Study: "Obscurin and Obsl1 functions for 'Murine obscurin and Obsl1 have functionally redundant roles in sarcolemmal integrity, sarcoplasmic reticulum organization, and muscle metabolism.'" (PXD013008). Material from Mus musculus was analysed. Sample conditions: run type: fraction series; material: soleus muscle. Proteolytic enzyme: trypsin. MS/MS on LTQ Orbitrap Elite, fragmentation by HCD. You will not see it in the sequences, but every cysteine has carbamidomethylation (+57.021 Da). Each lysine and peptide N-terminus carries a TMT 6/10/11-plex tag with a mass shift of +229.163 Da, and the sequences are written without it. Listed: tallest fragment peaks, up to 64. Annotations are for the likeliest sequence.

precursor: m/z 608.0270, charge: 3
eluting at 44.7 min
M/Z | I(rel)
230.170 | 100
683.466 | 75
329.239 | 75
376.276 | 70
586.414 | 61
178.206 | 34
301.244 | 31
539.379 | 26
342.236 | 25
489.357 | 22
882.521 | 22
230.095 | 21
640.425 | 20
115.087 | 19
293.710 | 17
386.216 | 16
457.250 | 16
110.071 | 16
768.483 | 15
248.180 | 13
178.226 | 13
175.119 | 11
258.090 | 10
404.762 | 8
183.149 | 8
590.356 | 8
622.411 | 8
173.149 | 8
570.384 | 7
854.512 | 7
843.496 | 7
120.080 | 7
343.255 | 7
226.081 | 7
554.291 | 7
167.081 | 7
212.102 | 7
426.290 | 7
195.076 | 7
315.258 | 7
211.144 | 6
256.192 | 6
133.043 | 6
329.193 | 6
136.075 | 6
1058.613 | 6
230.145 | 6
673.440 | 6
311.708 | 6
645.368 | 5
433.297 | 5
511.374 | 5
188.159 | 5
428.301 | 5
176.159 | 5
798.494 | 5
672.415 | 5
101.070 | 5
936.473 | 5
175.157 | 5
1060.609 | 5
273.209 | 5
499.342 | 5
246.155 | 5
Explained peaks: 376.276 (y1), 489.357 (y2), 586.414 (y3), 293.710 (y3²⁺), 683.466 (y4), 342.236 (y4²⁺), 843.496 (y5), 329.239 (b1), 426.290 (b2), 539.379 (b3), 640.425 (b4), 768.483 (b5), 882.521 (b6), 622.411 (b4-H2O), 301.244 (a1), 183.149 (int. PI-CO), 211.144 (int. PI), 212.102 (int. NP), 230.095 (int. PC-CO), 258.090 (int. PC), 554.291 (int. PITQN), 101.070 (immonium Q), 133.043 (immonium C(cam)), 230.170 (tag ion)
Assignment: VPITQNPCPPLK - high, 99%
Mods: only the fixed ones | Matched intensity: 66% | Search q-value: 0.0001